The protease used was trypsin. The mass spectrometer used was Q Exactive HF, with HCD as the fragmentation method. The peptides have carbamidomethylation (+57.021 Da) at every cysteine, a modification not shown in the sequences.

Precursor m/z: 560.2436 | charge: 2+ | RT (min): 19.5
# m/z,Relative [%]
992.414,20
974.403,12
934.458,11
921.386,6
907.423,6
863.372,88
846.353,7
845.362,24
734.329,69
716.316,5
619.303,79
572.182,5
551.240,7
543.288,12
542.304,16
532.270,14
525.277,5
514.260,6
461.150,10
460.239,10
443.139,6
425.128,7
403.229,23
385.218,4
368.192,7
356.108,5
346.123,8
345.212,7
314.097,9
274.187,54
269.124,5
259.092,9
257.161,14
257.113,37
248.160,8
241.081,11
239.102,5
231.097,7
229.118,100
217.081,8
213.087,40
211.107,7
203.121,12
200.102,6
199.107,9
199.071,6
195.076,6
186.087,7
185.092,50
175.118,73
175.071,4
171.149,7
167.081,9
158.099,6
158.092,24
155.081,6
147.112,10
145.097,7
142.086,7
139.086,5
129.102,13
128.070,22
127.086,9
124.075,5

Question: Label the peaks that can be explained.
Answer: 175.12 y1 +R | 274.19 y2 +V | 403.23 y3 +E | 532.27 y4 +E | 619.30 y5 +S | 734.33 y6 +D | 863.37 y7 +E | 992.41 y8 +E | 128.07 b1 +[+26.0157]-T | 257.11 b2 +E | 158.09 y1-NH3 | 257.16 y2-NH3 | 385.22 y3-H2O | 514.26 y4-H2O | 716.32 y6-H2O | 845.36 y7-H2O | 846.35 y7-NH3 | 974.40 y8-H2O | 239.10 b2-H2O | 229.12 a2 | 551.24 prec-H2O 2+ | 199.07 internal-SE-H2O | 217.08 internal-SE | 231.10 internal-EE-CO | 241.08 internal-EE-H2O | 259.09 internal-EE | 346.12 internal-SEE | 461.15 internal-EEDS

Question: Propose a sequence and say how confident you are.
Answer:
- [+26.0157]-TEEDSEEVR (85%)

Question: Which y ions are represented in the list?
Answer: y1, y2, y3, y4, y5, y6, y7 and y8.

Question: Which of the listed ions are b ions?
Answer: b1 and b2.

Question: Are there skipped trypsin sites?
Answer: The peptide contains none.

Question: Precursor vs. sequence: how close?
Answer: The deviation from the calculated m/z of 560.2437 is -0.1 ppm.